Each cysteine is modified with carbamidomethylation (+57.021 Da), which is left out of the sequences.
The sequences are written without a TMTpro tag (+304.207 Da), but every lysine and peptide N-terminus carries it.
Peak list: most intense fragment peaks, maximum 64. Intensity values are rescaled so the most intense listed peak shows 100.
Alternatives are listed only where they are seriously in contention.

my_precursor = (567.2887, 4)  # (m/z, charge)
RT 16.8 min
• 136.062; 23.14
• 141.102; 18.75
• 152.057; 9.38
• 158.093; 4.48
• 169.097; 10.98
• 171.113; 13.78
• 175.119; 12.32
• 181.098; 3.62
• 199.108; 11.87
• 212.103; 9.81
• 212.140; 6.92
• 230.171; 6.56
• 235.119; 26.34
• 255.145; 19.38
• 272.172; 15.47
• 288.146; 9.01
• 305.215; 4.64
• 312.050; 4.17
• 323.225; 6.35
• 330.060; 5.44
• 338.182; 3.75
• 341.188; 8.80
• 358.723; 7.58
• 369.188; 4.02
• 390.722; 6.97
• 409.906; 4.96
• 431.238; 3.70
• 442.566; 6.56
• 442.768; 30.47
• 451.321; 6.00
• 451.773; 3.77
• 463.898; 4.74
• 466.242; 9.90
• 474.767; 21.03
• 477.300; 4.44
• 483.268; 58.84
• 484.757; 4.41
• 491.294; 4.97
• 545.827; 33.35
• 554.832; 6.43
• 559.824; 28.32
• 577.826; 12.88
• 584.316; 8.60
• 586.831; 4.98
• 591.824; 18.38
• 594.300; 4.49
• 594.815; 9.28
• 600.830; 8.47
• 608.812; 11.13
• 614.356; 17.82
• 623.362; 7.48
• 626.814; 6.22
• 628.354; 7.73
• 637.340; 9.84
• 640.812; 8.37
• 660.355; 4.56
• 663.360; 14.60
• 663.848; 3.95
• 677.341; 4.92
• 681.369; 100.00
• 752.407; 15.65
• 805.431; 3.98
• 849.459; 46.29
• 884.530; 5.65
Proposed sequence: TAM(+15.99)RVS(+79.97)PHHPAPTPNPR
ID confidence: 99%
Competing matches: none found
Mods: oxidation on M3 and phosphorylation on S6; Formula: C88[13C]7H154N29[15N]2O29PS; Error: +4.2 ppm; Share of listed intensity explained: 59%; Organism: Mus musculus; Order not fixed by the main ion series: T1-A2, M3-R4, V5-H8, P14-N15
Annotated peaks:
141.10  internal-PA-CO
158.09  y1-NH3
169.10  internal-PA
171.11  internal-PT-CO
175.12  y1
181.10  internal-PT-H2O
199.11  internal-PT
212.10  internal-PN
235.12  internal-PH
255.15  y2-NH3
272.17  y2
305.22  tag ion
341.19  y6^2
369.19  y3-NH3
390.72  b4^2
466.24  y4-NH3
474.77  b6-H3PO4^2
477.30  b2
483.27  y4
484.76  y9-H2O^2
584.32  y5
591.82  b8-H3PO4^2
640.81  b8^2
660.36  b9-H3PO4^2
663.36  y6-H2O
681.37  y6
752.41  y7
849.46  y8

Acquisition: Sampled organism(s): Mus musculus. Sample conditions: run type: fraction series; material: leukemia cells from xenograft; health: CRLF2-rearranged Ph-like B-cell acute lymphoblastic leukemia; treatment: ruxolitinib in vivo; extract: TiO2 phosphopeptide enrichment; mixed channels: ruxolitinib 0, 3, 7, 28, 56 days in two xenograft models; fraction: 3. Digest: trypsin. Fragmentation by HCD; spectra measured on Q Exactive HF.